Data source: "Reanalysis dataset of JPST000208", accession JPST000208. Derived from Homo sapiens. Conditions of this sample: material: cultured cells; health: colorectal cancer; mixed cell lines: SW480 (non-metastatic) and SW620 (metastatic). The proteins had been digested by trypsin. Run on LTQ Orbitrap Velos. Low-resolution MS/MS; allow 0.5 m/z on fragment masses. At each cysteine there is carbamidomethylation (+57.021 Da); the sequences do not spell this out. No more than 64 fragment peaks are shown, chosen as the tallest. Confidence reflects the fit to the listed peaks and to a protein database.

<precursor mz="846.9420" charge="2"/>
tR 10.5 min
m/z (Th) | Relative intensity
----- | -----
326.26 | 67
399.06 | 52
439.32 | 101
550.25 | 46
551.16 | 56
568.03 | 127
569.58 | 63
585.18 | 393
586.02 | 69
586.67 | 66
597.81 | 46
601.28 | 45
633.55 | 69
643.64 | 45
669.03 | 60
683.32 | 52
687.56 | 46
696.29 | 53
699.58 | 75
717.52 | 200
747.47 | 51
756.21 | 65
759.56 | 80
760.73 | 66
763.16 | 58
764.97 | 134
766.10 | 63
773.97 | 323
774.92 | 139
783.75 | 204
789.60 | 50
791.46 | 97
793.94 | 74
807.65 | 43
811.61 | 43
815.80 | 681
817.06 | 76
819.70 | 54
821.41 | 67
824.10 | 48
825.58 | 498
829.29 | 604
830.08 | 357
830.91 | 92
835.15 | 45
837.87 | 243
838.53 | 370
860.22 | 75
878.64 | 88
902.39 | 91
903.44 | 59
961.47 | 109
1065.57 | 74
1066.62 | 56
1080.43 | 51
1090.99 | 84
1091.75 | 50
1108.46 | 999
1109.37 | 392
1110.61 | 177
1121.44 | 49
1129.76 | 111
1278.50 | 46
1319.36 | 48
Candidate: RNKQTYSTEPNNLK
Reliability: 0.99
Molecular formula: C71H117N23O25
Precursor mass error: +6.1 ppm
Intensity explained: 46%
Bonds covered: 6 of 13
Protein's organism: Homo sapiens
Stretches of unproven order: R1-T5, T8-E9, P10-N12
Identified fragments: b9 at 1108.46 | y7 at 815.80 | y5 at 585.18 | b9 isotope at 1109.37 | b13++ at 773.97 | precursor-H2O++ at 837.87 | b12++ at 717.52 | b13-H2O++ at 764.97 | b8-H2O at 961.47 | b6 at 791.46 | y8 at 902.39 | b7 at 878.64 | y9 at 1065.57 | y5 isotope at 586.02 | y8 isotope at 903.44 | y9 isotope at 1066.62 | y6-H2O at 696.29